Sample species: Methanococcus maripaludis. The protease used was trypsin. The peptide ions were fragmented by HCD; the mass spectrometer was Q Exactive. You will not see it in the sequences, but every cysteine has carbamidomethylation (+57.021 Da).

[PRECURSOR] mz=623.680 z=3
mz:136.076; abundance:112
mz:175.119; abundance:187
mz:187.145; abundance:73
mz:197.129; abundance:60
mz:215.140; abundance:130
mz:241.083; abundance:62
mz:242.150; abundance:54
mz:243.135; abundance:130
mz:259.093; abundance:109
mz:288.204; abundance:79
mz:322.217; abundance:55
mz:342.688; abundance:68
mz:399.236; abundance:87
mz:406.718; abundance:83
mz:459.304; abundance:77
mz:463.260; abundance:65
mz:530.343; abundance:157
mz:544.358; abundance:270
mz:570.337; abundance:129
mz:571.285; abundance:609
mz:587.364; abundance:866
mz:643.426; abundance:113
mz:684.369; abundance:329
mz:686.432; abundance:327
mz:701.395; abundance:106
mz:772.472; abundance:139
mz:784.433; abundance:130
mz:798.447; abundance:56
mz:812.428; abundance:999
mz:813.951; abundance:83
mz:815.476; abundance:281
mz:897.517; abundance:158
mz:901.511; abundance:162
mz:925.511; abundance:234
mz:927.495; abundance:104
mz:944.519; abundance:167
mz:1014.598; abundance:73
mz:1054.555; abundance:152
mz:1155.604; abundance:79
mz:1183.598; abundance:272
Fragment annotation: 175.119 is y1, 215.140 is int(LE-CO), 241.083 is int(EE-H2O), 242.150 is int(LQ), 243.135 is int(LE), 259.093 is int(EE), 288.204 is y2, 342.688 is b6 2+, 399.236 is b3, 406.718 is b7 2+, 459.304 is y3, 463.260 is b8 2+, 530.343 is y4, 570.337 is y5-NH3, 571.285 is b5, 587.364 is y5, 684.369 is b6, 686.432 is y6, 784.433 is a7, 798.447 is y7-NH3, 812.428 is b7, 815.476 is y7, 897.517 is a8, 925.511 is b8, 927.495 is y8-NH3, 944.519 is y8, 1054.555 is b9, 1155.604 is a10, 1183.598 is b10
Sequence: RLEGDLQIEEVGAK(+43.01)LR [fairly high]
Mods: carbamylation on K14; Elemental formula: C79H137N25O27; Monoisotopic mass: 1868.0116 Da; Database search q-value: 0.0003; Taxon: Methanococcus maripaludis; Observed mass: 1868.018 Da; Order taken from the database: R1-E3, G4-D5